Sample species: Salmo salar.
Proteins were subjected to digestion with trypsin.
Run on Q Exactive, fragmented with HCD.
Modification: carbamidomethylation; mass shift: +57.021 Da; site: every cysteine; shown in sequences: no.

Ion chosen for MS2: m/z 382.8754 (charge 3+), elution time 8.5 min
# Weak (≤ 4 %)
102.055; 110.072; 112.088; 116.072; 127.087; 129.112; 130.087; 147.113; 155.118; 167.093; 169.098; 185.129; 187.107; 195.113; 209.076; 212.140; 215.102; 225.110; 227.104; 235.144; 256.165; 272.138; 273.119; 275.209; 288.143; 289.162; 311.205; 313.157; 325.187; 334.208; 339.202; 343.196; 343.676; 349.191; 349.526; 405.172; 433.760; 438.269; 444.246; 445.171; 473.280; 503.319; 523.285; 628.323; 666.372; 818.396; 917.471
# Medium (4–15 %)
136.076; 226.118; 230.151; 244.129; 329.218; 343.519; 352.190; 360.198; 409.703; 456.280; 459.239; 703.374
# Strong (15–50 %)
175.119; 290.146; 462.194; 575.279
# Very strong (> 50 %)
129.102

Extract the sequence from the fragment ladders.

The precursor at m/z 382.8754, charge 3+, has a neutral mass of 1145.604 Da.

y series, read from the C-terminus, beginning at water plus a proton (19.018):
y1 175.119: +156.101 = R
y2 290.146: +115.027 = D
y3 405.172: +115.026 = D
y4 462.194: +57.022 = G
y5 575.279: +113.085 = L/I
y6 703.374: +128.095 = K
y7 818.396: +115.022 = D
y8 917.471: +99.075 = V
What is left from the last y ion to MH+: 229.14 = a gap that fits K + T (order open)

With a proton (1.007) as the starting point, the b ladder from the N-terminus reads:
b2 230.151: +229.144 = a gap that fits K + T (order open)
b3 329.218: +99.067 = V
b4 444.246: +115.028 = D

What the steps support is [229.144]VDKLGDDR; they leave the rest open. Any L could be I.

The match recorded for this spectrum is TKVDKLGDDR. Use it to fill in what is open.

TK accounts for the 229.144 gap (calc. 229.143).
The whole peptide comes to 1145.604 Da, against 1145.604 measured.

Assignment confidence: very high
Fragment annotation: 175.12 y(1), 290.15 y(2), 405.17 y(3), 462.19 y(4), 575.28 y(5), 288.14 y(5)^2, 703.37 y(6), 352.19 y(6)^2, 818.40 y(7), 409.70 y(7)^2, 917.47 y(8), 459.24 y(8)^2, 523.29 y(9)^2, 349.19 y(9)^3, 230.15 b(2), 329.22 b(3), 444.25 b(4), 272.14 y(2)-H2O, 273.12 y(2)-NH3, 445.17 y(4)-NH3, 343.68 y(6)-NH3^2, 212.14 b(2)-H2O, 311.21 b(3)-H2O, 334.21 b(6)-H2O^2, 187.11 VD-CO internal, 215.10 VD internal, 244.13 DK internal, 343.20 KVD internal, 456.28 VDKL internal, 112.09 imm(R-NH3), 129.11 imm(R), 349.53 y(9)^3 isotope